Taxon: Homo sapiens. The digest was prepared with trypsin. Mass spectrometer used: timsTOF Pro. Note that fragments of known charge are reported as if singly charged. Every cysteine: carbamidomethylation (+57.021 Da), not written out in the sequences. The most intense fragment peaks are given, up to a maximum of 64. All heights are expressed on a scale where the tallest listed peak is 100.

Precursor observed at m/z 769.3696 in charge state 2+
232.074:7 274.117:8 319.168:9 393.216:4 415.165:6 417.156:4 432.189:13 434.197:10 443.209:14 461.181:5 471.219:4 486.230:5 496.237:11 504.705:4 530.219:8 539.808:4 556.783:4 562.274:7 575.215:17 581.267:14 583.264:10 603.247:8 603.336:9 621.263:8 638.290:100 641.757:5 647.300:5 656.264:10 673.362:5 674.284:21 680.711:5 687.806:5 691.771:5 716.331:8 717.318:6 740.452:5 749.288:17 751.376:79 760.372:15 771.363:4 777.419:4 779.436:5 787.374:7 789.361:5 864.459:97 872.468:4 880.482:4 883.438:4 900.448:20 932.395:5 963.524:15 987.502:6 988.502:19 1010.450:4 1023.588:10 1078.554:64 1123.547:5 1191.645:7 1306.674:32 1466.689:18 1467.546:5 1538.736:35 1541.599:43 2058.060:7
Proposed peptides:
1. ACN[+0.9840]LDVILGFDGSR (prob. 99%)
Molecular formula: C65H104N18O23S; Calculated monoisotopic mass: 1536.7242 Da; Precursor error: +0.3 ppm; Share of listed intensity explained: 61%; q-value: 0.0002; Precursor neutral mass: 1536.725 Da; Stretches of unproven order: G12-R14
Peak assignments:
* 232.074 = b2
* 319.168 = y3
* 434.197 = y4
* 575.215 = b5
* 581.267 = y5
* 621.263 = y6-NH3
* 638.290 = y6
* 656.264 = b6-H2O
* 674.284 = b6
* 751.376 = y7
* 760.372 = precursor-H2O^2+
* 787.374 = b7
* 864.459 = y8
* 883.438 = b8-NH3
* 900.448 = b8
* 963.524 = y9
* 1078.554 = y10
* 1191.645 = y11
* 1306.674 = y12
* 1466.689 = y13